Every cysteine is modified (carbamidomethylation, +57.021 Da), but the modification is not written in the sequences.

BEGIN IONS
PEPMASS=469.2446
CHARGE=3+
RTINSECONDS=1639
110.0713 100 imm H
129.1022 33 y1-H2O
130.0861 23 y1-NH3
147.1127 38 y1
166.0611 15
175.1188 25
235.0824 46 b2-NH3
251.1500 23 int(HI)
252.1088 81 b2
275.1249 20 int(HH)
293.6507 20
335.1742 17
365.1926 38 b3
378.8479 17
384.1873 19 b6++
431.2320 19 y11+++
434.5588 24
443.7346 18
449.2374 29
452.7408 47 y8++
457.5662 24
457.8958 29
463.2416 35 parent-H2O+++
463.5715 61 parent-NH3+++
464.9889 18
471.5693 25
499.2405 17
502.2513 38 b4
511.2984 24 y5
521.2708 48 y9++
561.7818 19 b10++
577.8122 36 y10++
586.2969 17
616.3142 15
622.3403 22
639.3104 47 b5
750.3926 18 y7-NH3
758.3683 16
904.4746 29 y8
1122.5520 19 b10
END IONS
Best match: NHIHHQQGLGHK
Estimated confidence: secure
Close rivals: n/a
Mods: none; Elemental formula: C60H92N24O16; Mass error: -0.2 ppm; Explained intensity: 71%; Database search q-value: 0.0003; Taxon: Saccharomyces cerevisiae; Neutral mass: 1404.712 Da

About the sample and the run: Sampled organism(s): Saccharomyces cerevisiae. Sample details: material: recombinant full-length Sgo1 with condensin holo-complex; treatment: BS3 crosslinking; extract: gel band, GluC then trypsin digest. The protein sample was treated with trypsin for digestion. Note that the instrument was Orbitrap Fusion Lumos.